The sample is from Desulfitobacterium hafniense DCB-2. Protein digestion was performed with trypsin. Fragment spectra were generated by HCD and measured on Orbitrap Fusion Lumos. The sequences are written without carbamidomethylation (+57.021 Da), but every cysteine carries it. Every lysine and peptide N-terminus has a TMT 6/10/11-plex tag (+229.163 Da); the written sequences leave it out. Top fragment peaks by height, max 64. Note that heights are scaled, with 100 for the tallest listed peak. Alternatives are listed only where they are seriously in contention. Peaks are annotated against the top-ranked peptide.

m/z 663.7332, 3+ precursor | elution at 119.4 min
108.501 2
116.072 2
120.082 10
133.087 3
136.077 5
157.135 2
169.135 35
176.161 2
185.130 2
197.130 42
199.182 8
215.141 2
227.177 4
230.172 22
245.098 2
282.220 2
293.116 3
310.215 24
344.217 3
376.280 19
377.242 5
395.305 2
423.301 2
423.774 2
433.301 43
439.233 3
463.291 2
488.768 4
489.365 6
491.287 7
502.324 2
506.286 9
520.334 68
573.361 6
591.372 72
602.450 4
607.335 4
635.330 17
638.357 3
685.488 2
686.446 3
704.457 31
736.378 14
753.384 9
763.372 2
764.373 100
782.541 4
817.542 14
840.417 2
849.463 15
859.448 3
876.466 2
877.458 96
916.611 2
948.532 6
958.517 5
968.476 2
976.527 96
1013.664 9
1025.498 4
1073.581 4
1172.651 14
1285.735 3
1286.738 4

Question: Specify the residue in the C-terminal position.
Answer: The residue is lysine (K).

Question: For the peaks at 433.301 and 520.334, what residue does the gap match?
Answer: The gap is 87.033, which matches serine (S), residue mass 87.032.

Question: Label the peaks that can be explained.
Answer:
y1 376.280
y2 433.301
y3 520.334
y4 591.372
y5 704.457
y6 817.542
y7 916.611
y8 1013.664
b1 377.242
b2 506.286
b3 635.330
b4 764.373
b5 877.458
b6 976.527
b7 1073.581
b8 1172.651
b9 1285.735
y3-H2O 502.324
y4-H2O 573.361
y5-H2O 686.446
y5-NH3²⁺ 344.217
b5-H2O 859.448
b6-H2O 958.517
a3 607.335
a4 736.378
a5 849.463
a6 948.532
int. IA-CO 157.135
int. VP-CO 169.135
int. IA 185.130
int. VP 197.130
int. LI-CO 199.182
int. LI 227.177
int. IVP 310.215
int. PVLI 423.301
Imm-F 120.082
cleaved tag 230.172
b9+i 1286.738

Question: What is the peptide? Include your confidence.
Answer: FEEEIVPVLIASGK
Probability correct: 99%

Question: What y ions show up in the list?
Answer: y1, y2, y3, y4, y5, y6, y7 and y8.

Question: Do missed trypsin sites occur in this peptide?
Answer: No missed sites.

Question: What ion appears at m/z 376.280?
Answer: Identity of m/z 376.280: y1 - the last residue (K), charge 1+.